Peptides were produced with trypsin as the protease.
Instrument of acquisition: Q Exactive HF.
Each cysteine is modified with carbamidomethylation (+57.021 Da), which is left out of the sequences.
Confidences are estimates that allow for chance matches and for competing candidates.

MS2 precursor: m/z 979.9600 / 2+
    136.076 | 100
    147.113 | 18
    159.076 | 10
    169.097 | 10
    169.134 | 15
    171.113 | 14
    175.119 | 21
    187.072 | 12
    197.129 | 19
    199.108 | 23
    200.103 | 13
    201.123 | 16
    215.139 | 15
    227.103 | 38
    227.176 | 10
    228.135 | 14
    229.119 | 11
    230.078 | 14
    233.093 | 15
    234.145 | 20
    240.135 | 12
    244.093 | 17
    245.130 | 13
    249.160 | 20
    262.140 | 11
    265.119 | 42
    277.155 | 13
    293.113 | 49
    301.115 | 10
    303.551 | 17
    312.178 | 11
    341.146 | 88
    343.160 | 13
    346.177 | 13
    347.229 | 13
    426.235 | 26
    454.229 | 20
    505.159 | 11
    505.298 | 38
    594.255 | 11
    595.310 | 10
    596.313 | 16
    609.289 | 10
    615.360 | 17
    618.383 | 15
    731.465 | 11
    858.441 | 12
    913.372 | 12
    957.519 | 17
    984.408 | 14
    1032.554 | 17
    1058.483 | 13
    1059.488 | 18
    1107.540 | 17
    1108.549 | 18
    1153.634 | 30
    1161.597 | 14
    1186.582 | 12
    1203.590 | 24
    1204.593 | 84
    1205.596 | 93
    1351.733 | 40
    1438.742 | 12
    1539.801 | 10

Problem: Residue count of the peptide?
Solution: A total of 17 residues.

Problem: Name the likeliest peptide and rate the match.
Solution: YELDNYEADDIIGTLSK
Reliability: 0.90

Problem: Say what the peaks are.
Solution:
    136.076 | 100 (imm Y)
    147.113 | 18 (y1)
    159.076 | 10 (?)
    169.097 | 10 (?)
    169.134 | 15 (?)
    171.113 | 14 (?)
    175.119 | 21 (?)
    187.072 | 12 (?)
    197.129 | 19 (?)
    199.108 | 23 (?)
    200.103 | 13 (?)
    201.123 | 16 (?)
    215.139 | 15 (?)
    227.103 | 38 (?)
    227.176 | 10 (?)
    228.135 | 14 (?)
    229.119 | 11 (?)
    230.078 | 14 (?)
    233.093 | 15 (?)
    234.145 | 20 (y2)
    240.135 | 12 (?)
    244.093 | 17 (?)
    245.130 | 13 (?)
    249.160 | 20 (?)
    262.140 | 11 (?)
    265.119 | 42 (a2)
    277.155 | 13 (?)
    293.113 | 49 (b2)
    301.115 | 10 (?)
    303.551 | 17 (?)
    312.178 | 11 (?)
    341.146 | 88 (?)
    343.160 | 13 (int LDN)
    346.177 | 13 (?)
    347.229 | 13 (y3)
    426.235 | 26 (?)
    454.229 | 20 (?)
    505.159 | 11 (?)
    505.298 | 38 (y5)
    594.255 | 11 (?)
    595.310 | 10 (?)
    596.313 | 16 (?)
    609.289 | 10 (?)
    615.360 | 17 (?)
    618.383 | 15 (y6)
    731.465 | 11 (y7)
    858.441 | 12 (?)
    913.372 | 12 (?)
    957.519 | 17 (?)
    984.408 | 14 (?)
    1032.554 | 17 (y10)
    1058.483 | 13 (?)
    1059.488 | 18 (?)
    1107.540 | 17 (?)
    1108.549 | 18 (?)
    1153.634 | 30 (?)
    1161.597 | 14 (y11)
    1186.582 | 12 (?)
    1203.590 | 24 (?)
    1204.593 | 84 (?)
    1205.596 | 93 (?)
    1351.733 | 40 (?)
    1438.742 | 12 (?)
    1539.801 | 10 (?)

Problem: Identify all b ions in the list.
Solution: b2.

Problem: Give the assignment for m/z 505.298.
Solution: That peak, m/z 505.298, is y5: the last 5 residues (GTLSK), charge 1+.

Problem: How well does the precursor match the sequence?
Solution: By calculation the m/z is 979.9651, which means an error of -5.2 ppm.

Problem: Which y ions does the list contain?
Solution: y1, y2, y3, y5, y6, y7, y10 and y11.